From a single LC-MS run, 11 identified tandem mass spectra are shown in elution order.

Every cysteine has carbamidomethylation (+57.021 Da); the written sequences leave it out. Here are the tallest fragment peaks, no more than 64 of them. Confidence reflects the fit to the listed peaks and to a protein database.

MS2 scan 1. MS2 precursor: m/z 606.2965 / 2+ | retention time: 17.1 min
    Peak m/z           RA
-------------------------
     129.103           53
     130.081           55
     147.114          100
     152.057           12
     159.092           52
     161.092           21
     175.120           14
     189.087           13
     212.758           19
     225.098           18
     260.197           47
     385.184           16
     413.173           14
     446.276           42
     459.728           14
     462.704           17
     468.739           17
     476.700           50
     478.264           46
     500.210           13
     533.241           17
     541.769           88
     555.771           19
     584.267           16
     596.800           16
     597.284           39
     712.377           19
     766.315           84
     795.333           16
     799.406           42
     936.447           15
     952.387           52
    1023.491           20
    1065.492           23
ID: TSSHSHEWLK - 99%
Formula: C53H78N16O17
Mass error: +4.4 ppm
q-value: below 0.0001
Species: Brucella abortus
Ion assignments: y1 at 147.11 | y2 at 260.20 | y3 at 446.28 | y5 at 712.38 | y6 at 799.41 | y7^2 at 468.74 | y8 at 1023.49 | y9^2 at 555.77 | b2 at 189.09 | b4 at 413.17 | b5 at 500.21 | b7 at 766.32 | b8 at 952.39 | b8^2 at 476.70 | b9^2 at 533.24 | y1-18 at 129.10 | y7-18^2 at 459.73 | a2 at 161.09 | a4 at 385.18 | prec-18^2 at 597.28 | internal-SH at 225.10 | immonium W at 159.09

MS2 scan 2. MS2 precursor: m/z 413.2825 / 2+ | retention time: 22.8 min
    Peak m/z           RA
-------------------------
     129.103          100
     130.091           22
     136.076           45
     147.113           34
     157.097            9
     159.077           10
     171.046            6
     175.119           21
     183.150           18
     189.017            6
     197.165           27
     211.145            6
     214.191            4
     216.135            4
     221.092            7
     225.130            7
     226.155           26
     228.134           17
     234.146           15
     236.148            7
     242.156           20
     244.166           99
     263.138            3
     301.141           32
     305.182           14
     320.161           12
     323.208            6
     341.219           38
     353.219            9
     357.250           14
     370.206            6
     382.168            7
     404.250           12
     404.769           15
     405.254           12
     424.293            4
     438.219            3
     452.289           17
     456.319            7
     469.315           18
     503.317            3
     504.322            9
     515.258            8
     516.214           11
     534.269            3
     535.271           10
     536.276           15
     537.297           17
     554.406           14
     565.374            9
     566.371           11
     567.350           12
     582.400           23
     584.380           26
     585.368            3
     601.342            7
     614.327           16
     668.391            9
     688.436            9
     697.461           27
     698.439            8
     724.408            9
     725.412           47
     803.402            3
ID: KIQVLPK - 99%
Formula: C39H72N10O9
Mass error: +2.5 ppm
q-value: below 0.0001
Species: Brucella abortus
Ion assignments: y1 at 147.11 | y2 at 244.17 | y3 at 357.25 | y4 at 456.32 | y5 at 584.38 | y6 at 697.46 | b4 at 469.32 | b5 at 582.40 | y1-18 at 129.10 | y5-17 at 567.35 | b3-17 at 353.22 | b4-17 at 452.29 | b4-18^2 at 226.16 | b5-17 at 565.37 | a2 at 214.19 | a5 at 554.41 | prec-17^2 at 404.77 | internal-IQV at 341.22

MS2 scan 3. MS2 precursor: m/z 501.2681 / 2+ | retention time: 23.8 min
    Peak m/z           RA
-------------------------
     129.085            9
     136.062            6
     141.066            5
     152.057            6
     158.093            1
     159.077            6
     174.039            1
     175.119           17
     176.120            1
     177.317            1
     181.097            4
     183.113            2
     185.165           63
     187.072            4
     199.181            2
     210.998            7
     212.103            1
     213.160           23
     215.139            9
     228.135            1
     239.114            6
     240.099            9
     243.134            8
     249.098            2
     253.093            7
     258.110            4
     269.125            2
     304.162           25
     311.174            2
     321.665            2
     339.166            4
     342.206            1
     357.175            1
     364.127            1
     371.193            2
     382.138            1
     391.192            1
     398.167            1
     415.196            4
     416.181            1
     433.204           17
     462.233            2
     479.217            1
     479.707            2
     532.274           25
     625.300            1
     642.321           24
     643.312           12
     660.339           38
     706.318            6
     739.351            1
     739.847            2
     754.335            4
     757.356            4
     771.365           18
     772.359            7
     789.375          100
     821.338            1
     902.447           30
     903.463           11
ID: VLEQVEER - 99%
Formula: C42H72N12O16
Mass error: +2.7 ppm
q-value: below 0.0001
Species: Brucella abortus
Ion assignments: y1 at 175.12 | y2 at 304.16 | y3 at 433.20 | y4 at 532.27 | y5 at 660.34 | y6 at 789.38 | b2 at 213.16 | b3 at 342.21 | y1-17 at 158.09 | y3-18 at 415.20 | y3-17 at 416.18 | y5-18 at 642.32 | y5-17 at 643.31 | y5-18^2 at 321.67 | y6-18 at 771.37 | a2 at 185.17 | internal-LE-28 at 215.14 | internal-QV at 228.14 | internal-EQ-18 at 240.10 | internal-LE at 243.13 | internal-EQ at 258.11 | internal-EQV-18 at 339.17 | internal-EQV at 357.18 | internal-LEQ at 371.19

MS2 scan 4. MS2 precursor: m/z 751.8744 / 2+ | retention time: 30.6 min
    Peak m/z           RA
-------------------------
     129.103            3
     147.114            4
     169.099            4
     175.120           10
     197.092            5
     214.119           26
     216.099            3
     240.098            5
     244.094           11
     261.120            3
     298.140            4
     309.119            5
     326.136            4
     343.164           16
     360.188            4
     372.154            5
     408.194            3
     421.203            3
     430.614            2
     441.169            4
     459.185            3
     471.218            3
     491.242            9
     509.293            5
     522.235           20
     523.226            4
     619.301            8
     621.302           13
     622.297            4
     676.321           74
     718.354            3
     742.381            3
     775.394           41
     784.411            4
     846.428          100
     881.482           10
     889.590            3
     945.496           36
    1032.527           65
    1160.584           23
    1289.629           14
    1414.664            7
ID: VNEQSVAVGQNMAR - 99%
Formula: C60H103N21O22S
Mass error: +2.3 ppm
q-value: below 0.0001
Species: Brucella abortus
Ion assignments: y1 at 175.12 | y4 at 491.24 | y5 at 619.30 | y6 at 676.32 | y7 at 775.39 | y8 at 846.43 | y9 at 945.50 | y10 at 1032.53 | y11 at 1160.58 | y12 at 1289.63 | b2 at 214.12 | b3 at 343.16 | b4 at 471.22 | b2-17 at 197.09 | b3-17 at 326.14 | internal-QS at 216.10 | internal-NE at 244.09 | internal-NEQ at 372.15 | internal-NEQS at 459.19

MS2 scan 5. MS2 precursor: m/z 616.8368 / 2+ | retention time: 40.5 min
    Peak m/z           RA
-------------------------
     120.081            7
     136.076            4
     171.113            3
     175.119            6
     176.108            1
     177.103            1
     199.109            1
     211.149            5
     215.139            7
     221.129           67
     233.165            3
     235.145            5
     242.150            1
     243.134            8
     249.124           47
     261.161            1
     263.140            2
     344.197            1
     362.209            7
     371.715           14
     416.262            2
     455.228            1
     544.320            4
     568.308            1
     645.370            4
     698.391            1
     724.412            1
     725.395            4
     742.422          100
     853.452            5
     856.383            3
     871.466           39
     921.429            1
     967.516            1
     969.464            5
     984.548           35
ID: TFIEPTQQIR - 99%
Formula: C55H89N15O17
Mass error: +2.4 ppm
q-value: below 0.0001
Species: Brucella abortus
Ion assignments: y1 at 175.12 | y3 at 416.26 | y4 at 544.32 | y5 at 645.37 | y6 at 742.42 | y6^2 at 371.72 | y7 at 871.47 | y8 at 984.55 | b2 at 249.12 | b3 at 362.21 | y6-18 at 724.41 | y6-17 at 725.40 | y7-18 at 853.45 | y8-17 at 967.52 | b3-18 at 344.20 | a2 at 221.13 | internal-PT-28 at 171.11 | internal-PT at 199.11 | internal-IE-28 at 215.14 | internal-FI-28 at 233.17 | internal-QI at 242.15 | internal-IE at 243.13 | internal-FI at 261.16 | internal-PTQQ at 455.23 | internal-PTQQI at 568.31 | immonium F at 120.08

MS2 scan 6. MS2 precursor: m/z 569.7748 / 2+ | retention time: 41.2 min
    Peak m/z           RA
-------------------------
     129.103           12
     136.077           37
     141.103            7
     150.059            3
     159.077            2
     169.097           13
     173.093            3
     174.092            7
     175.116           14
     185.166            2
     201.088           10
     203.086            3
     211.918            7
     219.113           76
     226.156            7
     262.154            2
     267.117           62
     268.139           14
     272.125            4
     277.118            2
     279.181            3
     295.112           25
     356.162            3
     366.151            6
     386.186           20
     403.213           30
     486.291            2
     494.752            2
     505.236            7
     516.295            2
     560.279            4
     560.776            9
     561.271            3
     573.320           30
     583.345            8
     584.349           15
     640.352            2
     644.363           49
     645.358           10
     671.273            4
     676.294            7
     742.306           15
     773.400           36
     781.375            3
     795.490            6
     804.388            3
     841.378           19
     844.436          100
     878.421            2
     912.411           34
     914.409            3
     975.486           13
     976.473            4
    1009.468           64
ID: YMAEAGIPMR - 99%
Formula: C49H79N13O14S2
Mass error: +3.5 ppm
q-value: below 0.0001
Species: Brucella abortus
Ion assignments: y1 at 175.12 | y3 at 403.21 | y4 at 516.30 | y5 at 573.32 | y6 at 644.36 | y7 at 773.40 | y8 at 844.44 | y9 at 975.49 | b2 at 295.11 | b3 at 366.15 | y3-17 at 386.19 | a2 at 267.12 | prec-18^2 at 560.78 | internal-AE-28 at 173.09 | internal-AE at 201.09 | internal-MA at 203.09 | internal-AEA at 272.13 | immonium Y at 136.08

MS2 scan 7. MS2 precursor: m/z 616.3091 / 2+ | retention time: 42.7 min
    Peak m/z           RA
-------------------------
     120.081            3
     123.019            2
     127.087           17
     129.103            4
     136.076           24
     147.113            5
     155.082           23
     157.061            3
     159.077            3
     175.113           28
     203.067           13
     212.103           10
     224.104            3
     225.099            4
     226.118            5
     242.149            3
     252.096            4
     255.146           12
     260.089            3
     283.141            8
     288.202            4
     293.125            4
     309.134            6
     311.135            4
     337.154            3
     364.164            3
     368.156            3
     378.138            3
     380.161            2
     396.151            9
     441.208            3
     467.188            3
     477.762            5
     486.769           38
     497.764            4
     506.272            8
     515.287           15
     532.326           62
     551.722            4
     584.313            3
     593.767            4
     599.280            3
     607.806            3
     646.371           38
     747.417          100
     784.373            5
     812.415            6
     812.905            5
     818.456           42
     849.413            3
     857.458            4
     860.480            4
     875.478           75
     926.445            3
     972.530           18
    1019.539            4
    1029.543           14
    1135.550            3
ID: SDGPGATNPFIR - 99%
Formula: C53H82N16O18
Mass error: +3.5 ppm
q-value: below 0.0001
Species: Brucella abortus
Ion assignments: y2 at 288.20 | y4 at 532.33 | y5 at 646.37 | y6 at 747.42 | y7 at 818.46 | y8 at 875.48 | y9 at 972.53 | y9^2 at 486.77 | y10 at 1029.54 | b2 at 203.07 | b3 at 260.09 | y9-18^2 at 477.76 | y10-18^2 at 506.27 | b5-18 at 396.15 | b6-18 at 467.19 | internal-GP-28 at 127.09 | internal-GP at 155.08 | internal-NP at 212.10 | internal-PGA at 226.12 | internal-GPGA at 283.14 | internal-PGATN at 441.21 | immonium F at 120.08

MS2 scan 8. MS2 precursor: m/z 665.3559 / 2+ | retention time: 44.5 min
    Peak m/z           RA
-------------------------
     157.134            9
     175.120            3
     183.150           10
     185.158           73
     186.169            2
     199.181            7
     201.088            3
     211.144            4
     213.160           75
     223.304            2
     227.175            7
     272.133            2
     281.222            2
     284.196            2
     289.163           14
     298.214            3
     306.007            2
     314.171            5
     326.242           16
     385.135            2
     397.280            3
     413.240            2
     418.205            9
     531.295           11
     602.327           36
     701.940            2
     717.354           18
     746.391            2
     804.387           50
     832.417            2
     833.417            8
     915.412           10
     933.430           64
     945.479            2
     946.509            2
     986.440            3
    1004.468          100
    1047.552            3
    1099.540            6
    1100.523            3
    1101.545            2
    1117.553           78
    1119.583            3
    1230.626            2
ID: VLLAESDALENR - 99%
Formula: C56H96N16O21
Mass error: +2.7 ppm
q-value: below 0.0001
Species: Brucella abortus
Ion assignments: y1 at 175.12 | y2 at 289.16 | y3 at 418.21 | y4 at 531.30 | y5 at 602.33 | y6 at 717.35 | y7 at 804.39 | y8 at 933.43 | y9 at 1004.47 | y10 at 1117.55 | y11 at 1230.63 | b2 at 213.16 | b3 at 326.24 | b4 at 397.28 | y2-17 at 272.13 | y8-18 at 915.41 | y10-18 at 1099.54 | y10-17 at 1100.52 | internal-LL-28 at 199.18 | internal-AE at 201.09 | internal-LL at 227.18 | internal-LLA at 298.21 | internal-LAE at 314.17

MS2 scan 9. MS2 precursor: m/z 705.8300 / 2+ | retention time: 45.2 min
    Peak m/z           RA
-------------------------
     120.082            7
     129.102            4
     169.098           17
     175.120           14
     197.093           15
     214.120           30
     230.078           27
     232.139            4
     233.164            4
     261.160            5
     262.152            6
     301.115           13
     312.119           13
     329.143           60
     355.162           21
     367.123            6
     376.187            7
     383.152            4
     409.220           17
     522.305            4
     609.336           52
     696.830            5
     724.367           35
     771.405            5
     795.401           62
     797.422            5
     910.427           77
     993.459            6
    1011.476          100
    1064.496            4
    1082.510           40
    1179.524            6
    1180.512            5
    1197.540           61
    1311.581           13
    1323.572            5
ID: VNDATDADSLFSR - 99%
Formula: C58H91N17O24
Mass error: +2.2 ppm
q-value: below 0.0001
Species: Brucella abortus
Ion assignments: y1 at 175.12 | y2 at 262.15 | y3 at 409.22 | y4 at 522.31 | y5 at 609.34 | y6 at 724.37 | y7 at 795.40 | y8 at 910.43 | y9 at 1011.48 | y10 at 1082.51 | y11 at 1197.54 | y12 at 1311.58 | b2 at 214.12 | b3 at 329.14 | y9-18 at 993.46 | y10-18 at 1064.50 | y11-18 at 1179.52 | y11-17 at 1180.51 | b2-17 at 197.09 | b3-17 at 312.12 | b4-17 at 383.15 | prec-18^2 at 696.83 | internal-ND at 230.08 | internal-LF-28 at 233.16 | internal-LF at 261.16 | internal-NDA at 301.12 | immonium F at 120.08

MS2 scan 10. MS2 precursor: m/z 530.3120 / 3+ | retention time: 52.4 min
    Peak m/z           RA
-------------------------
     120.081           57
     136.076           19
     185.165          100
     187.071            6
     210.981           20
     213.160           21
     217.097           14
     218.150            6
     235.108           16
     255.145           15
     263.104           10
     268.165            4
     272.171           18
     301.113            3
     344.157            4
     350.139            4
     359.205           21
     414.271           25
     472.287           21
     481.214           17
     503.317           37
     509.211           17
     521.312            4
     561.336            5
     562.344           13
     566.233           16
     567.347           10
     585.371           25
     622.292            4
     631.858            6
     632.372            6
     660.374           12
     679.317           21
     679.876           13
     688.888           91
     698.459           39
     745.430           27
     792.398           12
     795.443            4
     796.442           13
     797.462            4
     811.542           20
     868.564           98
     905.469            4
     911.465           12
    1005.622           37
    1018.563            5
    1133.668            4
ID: VLGGEGAHGILILSPR - 99%
Formula: C71H121N21O20
Mass error: +2.8 ppm
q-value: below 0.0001
Species: Brucella abortus
Ion assignments: y2 at 272.17 | y3 at 359.21 | y4 at 472.29 | y5 at 585.37 | y6 at 698.46 | y7 at 811.54 | y8 at 868.56 | y9 at 1005.62 | y9^2 at 503.32 | y11 at 1133.67 | y11^2 at 567.35 | y12^2 at 631.86 | y13^2 at 660.37 | y14^2 at 688.89 | y15^2 at 745.43 | b2 at 213.16 | y2-17 at 255.15 | y14-18^2 at 679.88 | a2 at 185.17 | internal-GE at 187.07 | internal-GGEG at 301.11

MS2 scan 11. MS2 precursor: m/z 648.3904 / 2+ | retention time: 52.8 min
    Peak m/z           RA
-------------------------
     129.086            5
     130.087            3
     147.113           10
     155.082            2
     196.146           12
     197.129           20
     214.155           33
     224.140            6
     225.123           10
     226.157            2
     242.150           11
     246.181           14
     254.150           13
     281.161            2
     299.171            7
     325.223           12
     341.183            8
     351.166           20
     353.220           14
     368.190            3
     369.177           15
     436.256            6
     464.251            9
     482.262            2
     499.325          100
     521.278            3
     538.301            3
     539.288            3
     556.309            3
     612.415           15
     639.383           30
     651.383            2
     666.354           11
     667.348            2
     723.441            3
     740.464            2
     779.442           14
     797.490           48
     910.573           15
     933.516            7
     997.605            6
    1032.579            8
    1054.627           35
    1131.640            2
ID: QLGSLGQIPGVVK - 99%
Formula: C58H102N16O17
Mass error: +4.1 ppm
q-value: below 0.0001
Species: Brucella abortus
Ion assignments: y1 at 147.11 | y2 at 246.18 | y5 at 499.33 | y7 at 740.46 | y8 at 797.49 | y9 at 910.57 | y10 at 997.61 | y11 at 1054.63 | b2 at 242.15 | b3 at 299.17 | b6 at 556.31 | y1-17 at 130.09 | y7-17 at 723.44 | b2-18 at 224.14 | b2-17 at 225.12 | b3-18 at 281.16 | b4-18 at 368.19 | b4-17 at 369.18 | b5-17 at 482.26 | b6-18 at 538.30 | b6-17 at 539.29 | b7-18 at 666.35 | b7-17 at 667.35 | b8-18 at 779.44 | b10-18 at 933.52 | b11-18 at 1032.58 | a2 at 214.16 | prec-18^2 at 639.38 | internal-PG at 155.08 | internal-PGV at 254.15 | internal-PGVV at 353.22

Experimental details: The sample derives from Brucella abortus. Proteolytic enzyme: trypsin. The mass spectrometer was Q Exactive.